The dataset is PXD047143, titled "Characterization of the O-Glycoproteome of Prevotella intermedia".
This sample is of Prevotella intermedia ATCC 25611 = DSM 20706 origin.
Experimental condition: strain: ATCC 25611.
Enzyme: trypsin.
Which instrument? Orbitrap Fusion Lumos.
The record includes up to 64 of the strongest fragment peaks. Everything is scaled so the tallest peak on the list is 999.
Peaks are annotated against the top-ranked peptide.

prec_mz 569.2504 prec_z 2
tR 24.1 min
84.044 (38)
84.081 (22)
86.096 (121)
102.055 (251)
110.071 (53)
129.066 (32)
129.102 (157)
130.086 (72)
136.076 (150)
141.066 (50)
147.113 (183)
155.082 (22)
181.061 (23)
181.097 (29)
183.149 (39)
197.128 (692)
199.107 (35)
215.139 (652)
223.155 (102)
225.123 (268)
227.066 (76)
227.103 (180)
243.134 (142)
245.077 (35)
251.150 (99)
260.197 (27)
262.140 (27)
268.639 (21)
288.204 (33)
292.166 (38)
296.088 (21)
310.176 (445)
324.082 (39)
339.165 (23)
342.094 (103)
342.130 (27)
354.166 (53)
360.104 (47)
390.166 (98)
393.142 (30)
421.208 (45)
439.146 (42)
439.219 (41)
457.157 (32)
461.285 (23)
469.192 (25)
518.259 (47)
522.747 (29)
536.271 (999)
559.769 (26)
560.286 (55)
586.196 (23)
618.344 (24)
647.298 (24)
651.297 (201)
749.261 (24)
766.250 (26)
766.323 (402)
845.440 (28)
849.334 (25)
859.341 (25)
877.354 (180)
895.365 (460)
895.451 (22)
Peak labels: 147.113 [y1 +K]; 310.176 [y2 +Y]; 439.219 [y3 +E]; 536.271 [y4 +P]; 268.639 [y4 2+]; 651.297 [y5 +D]; 766.323 [y6 +D]; 895.365 [y7 +E]; 243.134 [b2 +EL]; 129.102 [y1-H2O]; 130.086 [y1-NH3]; 292.166 [y2-H2O]; 421.208 [y3-H2O]; 518.259 [y4-H2O]; 877.354 [y7-H2O]; 225.123 [b2-H2O]; 354.166 [b3-H2O]; 469.192 [b4-H2O]; 102.055 [a1]; 215.139 [a2]; 199.107 [internal-PE-CO]; 227.066 [internal-ED-H2O]; 227.103 [internal-PE]; 245.077 [internal-ED]; 342.094 [internal-EDD-H2O]; 342.130 [internal-DPE]; 360.104 [internal-EDD]; 390.166 [internal-PEY]; 457.157 [internal-EDDP]; 84.044 [imm E-H2O]; 84.081 [imm K-NH3]; 86.096 [imm L/I]; 136.076 [imm Y]
Assignment: ELEDDPEYK
Reliability: very high
Mods: none
Calculated mass: 1136.4873 Da
Bonds covered: 7 of 8
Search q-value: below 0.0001